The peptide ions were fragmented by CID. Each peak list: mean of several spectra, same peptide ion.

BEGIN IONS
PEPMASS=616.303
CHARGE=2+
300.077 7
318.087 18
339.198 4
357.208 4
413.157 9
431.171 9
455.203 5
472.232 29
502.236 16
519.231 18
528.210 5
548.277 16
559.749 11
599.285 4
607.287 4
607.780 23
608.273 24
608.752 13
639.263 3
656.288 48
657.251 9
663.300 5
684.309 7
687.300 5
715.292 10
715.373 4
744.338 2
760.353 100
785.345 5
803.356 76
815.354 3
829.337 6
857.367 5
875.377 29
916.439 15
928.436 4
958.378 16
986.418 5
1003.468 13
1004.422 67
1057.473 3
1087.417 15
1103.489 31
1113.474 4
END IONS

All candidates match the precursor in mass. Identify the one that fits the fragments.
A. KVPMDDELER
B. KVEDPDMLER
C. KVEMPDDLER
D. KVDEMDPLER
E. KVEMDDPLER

Answer: B, KVEDPDMLER.

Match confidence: 0.99
Peak annotations: 760.353 y6, 1004.422 y8, 1103.489 y9, 472.232 b4, 875.377 y7, 608.273 parent-NH3(2+) isotope, 607.780 parent-NH3(2+), 548.277 y4, 684.309 b6, 857.367 y7-H2O, 986.418 y8-H2O, 455.203 b4-NH3, 663.300 y5, 607.287 parent-H2O(2+), 339.198 b3-H2O, 928.436 b8, 357.208 b3, 1057.473 b9, 815.354 b7